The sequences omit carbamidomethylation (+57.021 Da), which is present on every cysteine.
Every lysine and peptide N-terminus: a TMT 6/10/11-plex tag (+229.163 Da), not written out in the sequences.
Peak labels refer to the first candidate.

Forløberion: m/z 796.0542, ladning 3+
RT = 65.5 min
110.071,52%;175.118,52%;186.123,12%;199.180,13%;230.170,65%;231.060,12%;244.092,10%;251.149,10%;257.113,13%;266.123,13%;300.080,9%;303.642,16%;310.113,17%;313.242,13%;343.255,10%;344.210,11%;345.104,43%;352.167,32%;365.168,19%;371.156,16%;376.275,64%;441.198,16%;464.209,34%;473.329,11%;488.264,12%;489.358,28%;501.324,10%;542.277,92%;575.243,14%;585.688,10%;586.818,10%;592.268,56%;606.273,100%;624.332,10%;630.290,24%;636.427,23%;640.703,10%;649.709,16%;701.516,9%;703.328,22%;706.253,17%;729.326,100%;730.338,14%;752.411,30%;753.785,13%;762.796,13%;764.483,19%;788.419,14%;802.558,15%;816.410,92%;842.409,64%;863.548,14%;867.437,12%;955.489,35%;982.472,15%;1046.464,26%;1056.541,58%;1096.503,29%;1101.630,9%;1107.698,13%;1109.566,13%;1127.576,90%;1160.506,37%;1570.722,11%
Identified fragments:
- 175.12: y1
- 464.21: y4
- 592.27: y5
- 729.33: y6
- 365.17: y6++
- 842.41: y7
- 955.49: y8
- 1056.54: y9
- 1127.58: y10
- 344.21: b1
- 606.27: b3
- 703.33: b4
- 816.41: b5
- 1046.46: b7
- 1160.51: b8
- 575.24: y5-NH3
- 1109.57: y10-H2O
- 542.28: b3-CH4SO
- 752.41: b5-CH4SO
- 867.44: b6-CH4SO
- 1096.50: b8-CH4SO
- 788.42: a5
- 231.06: internal N[+0.9840]D
- 251.15: internal LH
- 266.12: internal HQ
- 345.10: internal N[+0.9840]DN
- 441.20: internal DPLN[+0.9840]
- 110.07: Imm-H
- 230.17: whole tag
Candidates, best first:
1) NM[+15.9949]DPLN[+0.9840]DNVATLLHQSSDR: 85%
2) NM[+15.9949]DPLNDN[+0.9840]VATLLHQSSDR: 5%
Modifications: oxidation on M2 and deamidation on N6 | Chemical formula: C95[13C]4H161N28[15N]O37S | Error: -1.1 ppm | Matched intensity: 69% | Bonds covered: 14 of 18 | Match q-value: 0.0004

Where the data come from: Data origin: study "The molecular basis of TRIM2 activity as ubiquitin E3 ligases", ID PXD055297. The study covers Homo sapiens and Mus musculus. Proteins were cut into peptides with trypsin. The data were collected using HCD fragmentation.